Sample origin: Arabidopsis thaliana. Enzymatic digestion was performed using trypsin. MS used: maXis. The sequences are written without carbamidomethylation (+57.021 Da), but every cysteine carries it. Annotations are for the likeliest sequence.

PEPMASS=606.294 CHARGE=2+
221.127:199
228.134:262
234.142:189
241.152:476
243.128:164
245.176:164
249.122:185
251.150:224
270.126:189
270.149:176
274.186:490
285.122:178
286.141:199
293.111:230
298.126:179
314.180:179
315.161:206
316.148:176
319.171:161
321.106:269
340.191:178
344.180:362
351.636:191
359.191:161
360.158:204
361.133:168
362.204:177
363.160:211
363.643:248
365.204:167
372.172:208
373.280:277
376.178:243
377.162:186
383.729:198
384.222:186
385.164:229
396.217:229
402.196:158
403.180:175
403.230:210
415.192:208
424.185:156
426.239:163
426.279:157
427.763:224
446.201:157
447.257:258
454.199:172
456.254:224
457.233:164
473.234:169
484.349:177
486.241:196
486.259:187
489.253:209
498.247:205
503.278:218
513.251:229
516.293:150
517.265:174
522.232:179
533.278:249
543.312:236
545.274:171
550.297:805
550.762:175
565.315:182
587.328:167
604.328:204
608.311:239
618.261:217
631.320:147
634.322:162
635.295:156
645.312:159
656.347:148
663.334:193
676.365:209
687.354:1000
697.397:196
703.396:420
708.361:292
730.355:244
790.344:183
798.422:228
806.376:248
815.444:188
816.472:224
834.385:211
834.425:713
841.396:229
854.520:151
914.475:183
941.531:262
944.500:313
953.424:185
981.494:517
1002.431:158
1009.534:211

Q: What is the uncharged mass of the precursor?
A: It is 1210.573 Da, since (m/z − 1.00728) × 2 gives that value.

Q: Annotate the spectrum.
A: y2 (274.186), y5^2 (344.180), b3-H2O (360.158), y3 (403.230), y4 (550.297), y5 (687.354), y6 (834.425), y7 (981.494)

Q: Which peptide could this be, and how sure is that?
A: ETFFHFEVR
ID confidence: almost certain, 99%

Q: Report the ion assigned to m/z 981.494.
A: m/z 981.494 = y7; the last 7 residues (FFHFEVR), charge 1+.

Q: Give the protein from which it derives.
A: Peroxisomal ATPase PEX1 (PEX1, Q9FNP1), residues 451 to 459; the same sequence is also encoded elsewhere (other genes: 3).

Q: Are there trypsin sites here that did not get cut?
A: No.